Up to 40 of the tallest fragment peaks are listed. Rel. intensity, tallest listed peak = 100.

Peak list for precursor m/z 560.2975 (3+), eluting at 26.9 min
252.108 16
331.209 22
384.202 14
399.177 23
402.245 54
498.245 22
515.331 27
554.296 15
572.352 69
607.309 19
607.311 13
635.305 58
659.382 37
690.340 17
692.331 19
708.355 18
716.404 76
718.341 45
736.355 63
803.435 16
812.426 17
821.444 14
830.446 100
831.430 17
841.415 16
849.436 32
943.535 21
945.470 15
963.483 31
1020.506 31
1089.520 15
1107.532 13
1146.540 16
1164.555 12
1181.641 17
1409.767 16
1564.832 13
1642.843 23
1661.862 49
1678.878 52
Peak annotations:
252.108  b3
331.209  y3
384.202  int. HFV
399.177  b4
402.245  y4
498.245  b5
515.331  y5
554.296  prec-H2O 3+
572.352  y6
607.309  a6
635.305  b6
659.382  y7
708.355  a7
716.404  y8
718.341  b7-H2O
736.355  b7
821.444  a8
830.446  y9
831.430  b8-H2O
849.436  b8
943.535  y10
945.470  b9-H2O
963.483  b9
1020.506  b10
1089.520  b11-H2O
1107.532  b11
1146.540  b12-H2O
1164.555  b12
1181.641  y12
1409.767  y14-H2O
1564.832  y15
1678.878  prec
Peptide call: GGHFVHTLNGSGLAVGR
Chance of being right: 0.99
Calculated monoisotopic mass: 1677.8699 Da
Precursor mass error: +0.4 ppm
Explained intensity: 85%
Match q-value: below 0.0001
Taxon: Caulobacter vibrioides
Observed mass: 1677.871 Da

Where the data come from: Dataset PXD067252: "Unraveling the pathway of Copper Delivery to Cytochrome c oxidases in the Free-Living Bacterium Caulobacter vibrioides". Sample from Caulobacter vibrioides NA1000. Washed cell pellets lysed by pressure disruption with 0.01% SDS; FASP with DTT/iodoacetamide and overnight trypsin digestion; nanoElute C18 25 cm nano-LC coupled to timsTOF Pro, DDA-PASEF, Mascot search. Recorded for this sample: strain: NA1000; material: whole cells. Proteolysis was carried out with trypsin. Acquisition instrument: timsTOF Pro.